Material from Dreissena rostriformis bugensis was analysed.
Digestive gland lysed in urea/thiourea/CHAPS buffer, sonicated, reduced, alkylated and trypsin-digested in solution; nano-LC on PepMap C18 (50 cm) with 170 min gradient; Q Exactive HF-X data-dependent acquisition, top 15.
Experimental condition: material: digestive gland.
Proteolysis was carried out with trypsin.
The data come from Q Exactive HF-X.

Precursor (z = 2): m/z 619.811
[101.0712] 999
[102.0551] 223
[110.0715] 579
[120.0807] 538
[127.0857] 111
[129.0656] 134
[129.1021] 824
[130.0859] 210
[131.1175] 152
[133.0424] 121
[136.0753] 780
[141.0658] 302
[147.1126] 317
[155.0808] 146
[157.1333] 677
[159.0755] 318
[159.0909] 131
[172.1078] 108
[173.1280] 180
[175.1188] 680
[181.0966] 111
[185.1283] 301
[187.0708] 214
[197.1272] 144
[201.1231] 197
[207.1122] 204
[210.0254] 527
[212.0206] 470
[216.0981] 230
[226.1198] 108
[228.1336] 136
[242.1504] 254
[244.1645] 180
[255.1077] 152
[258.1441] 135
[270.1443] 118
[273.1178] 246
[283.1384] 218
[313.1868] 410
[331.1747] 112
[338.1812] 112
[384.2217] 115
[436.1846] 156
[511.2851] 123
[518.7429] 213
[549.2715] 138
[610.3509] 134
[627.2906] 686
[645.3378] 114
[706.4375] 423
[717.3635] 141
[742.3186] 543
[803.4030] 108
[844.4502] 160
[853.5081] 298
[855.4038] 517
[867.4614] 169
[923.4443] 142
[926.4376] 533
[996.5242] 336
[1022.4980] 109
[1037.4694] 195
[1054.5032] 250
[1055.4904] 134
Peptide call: AIQALDGTMYR
ID confidence: 99%
Not ruled out: none close
Mods: none
Chemical formula: C53H87N15O17S
Intensity explained: 39%
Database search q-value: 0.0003
Measured neutral mass: 1237.607 Da
Residues whose order the peaks leave open: A1-I2, G7-M9
Interpreted peaks:
m/z 175.1188: y(1)
m/z 338.1812: y(2)
m/z 627.2906: y(5)
m/z 742.3186: y(6)
m/z 855.4038: y(7)
m/z 926.4376: y(8)
m/z 1054.5032: y(9)
m/z 185.1283: b(2)
m/z 313.1868: b(3)
m/z 384.2217: b(4)
m/z 1037.4694: y(9)-NH3
m/z 518.7429: y(9)-H2O++
m/z 157.1333: a(2)
m/z 101.0712: imm(Q)
m/z 136.0753: imm(Y)